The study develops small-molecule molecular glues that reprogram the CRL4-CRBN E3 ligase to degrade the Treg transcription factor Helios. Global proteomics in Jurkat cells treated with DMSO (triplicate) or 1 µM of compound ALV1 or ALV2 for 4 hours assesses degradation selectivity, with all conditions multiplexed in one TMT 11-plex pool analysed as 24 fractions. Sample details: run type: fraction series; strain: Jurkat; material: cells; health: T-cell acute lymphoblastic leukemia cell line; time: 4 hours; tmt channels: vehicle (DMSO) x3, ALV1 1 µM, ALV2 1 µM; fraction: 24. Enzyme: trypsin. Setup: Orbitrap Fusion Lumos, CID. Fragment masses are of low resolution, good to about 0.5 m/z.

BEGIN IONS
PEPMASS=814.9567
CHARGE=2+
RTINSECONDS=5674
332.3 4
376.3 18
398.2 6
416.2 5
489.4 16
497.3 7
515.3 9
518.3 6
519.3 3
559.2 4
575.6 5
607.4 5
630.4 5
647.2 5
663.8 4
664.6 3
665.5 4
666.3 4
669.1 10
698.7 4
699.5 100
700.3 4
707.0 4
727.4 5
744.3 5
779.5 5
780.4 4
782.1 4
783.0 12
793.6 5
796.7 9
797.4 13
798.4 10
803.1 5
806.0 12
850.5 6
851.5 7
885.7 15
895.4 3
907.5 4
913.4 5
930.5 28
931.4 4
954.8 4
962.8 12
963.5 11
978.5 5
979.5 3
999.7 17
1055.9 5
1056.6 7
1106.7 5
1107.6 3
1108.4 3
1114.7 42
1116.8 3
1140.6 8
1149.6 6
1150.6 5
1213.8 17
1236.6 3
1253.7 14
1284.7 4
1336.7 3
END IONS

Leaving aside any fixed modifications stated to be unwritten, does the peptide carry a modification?
Yes, the peptide carries a TMT 6/10/11-plex tag on K14.

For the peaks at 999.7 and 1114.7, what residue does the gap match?
Spacing 115.0 -> aspartate (D), residue mass 115.0.

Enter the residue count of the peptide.
14 residues in total.

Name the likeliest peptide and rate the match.
SGSLAVDNADPILK[TMT6plex]
Probability correct: 99%

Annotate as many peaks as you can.
y1 (376.3), b5-H2O (398.2), b5 (416.2), y2 (489.4), b6-H2O (497.3), b6 (515.3), y9++ (607.4), b7 (630.4), y4 (699.5), b8-NH3 (727.4), b8 (744.3), b9-H2O (797.4), parent-H2O++ (806.0), y6 (885.7), b10-NH3 (913.4), b10 (930.5), b10 M+1 (931.4), y7 (999.7), y8 (1114.7), b12 (1140.6), y9 (1213.8), b13-NH3 (1236.6), b13 (1253.7), y10 (1284.7)